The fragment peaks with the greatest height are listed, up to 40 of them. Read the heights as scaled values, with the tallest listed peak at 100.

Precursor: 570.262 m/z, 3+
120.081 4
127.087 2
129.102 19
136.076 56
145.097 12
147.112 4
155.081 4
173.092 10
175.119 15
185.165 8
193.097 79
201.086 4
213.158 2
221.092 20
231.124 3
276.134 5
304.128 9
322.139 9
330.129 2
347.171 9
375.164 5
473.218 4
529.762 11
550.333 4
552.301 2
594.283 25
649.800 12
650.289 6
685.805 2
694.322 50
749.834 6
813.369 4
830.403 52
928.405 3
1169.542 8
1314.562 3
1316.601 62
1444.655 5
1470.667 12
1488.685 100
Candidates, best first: {"GYTAEELDTC[+57.0215]HTRR": 0.99}
Mods: carbamidomethylation on C10
Explained intensity: 88%
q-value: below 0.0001
Protein match: Cysteine protease (SMACR_08321, A0A8S8ZN70)
Position in protein: 424-437
Species: Sordaria macrospora
Measured neutral mass: 1707.764 Da
What each peak is: 1488.685 = y12 | 193.097 = a2 | 1316.601 = y10 | 136.076 = Y immonium | 830.403 = y6 | 694.322 = y11(2+) | 594.283 = y9(2+) | 221.092 = b2 | 175.119 = y1 | 649.800 = y10-H2O(2+) | 145.097 = internal TA-CO | 1470.667 = y12-H2O | 529.762 = y8(2+) | 173.092 = internal TA | 304.128 = b3-H2O | 322.139 = b3 | 1169.542 = y9-H2O | 650.289 = y10-NH3(2+) | 375.164 = b4-H2O | 201.086 = internal AE | 473.218 = y7(2+) | 155.081 = internal TA-H2O | 928.405 = y7-NH3 | 330.129 = internal AEE | 685.805 = y11-NH3(2+) | 552.301 = y4-NH3

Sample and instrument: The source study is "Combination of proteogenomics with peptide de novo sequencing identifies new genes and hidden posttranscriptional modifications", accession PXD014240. Species: Sordaria macrospora. Sample details: strain: R19027 (wild type); genotype: wild type; genome: PRJNA391581; material: mycelium; time: 7 days; medium: BMM liquid medium; method: trypsin digestion, pH 8. Proteins were digested with trypsin.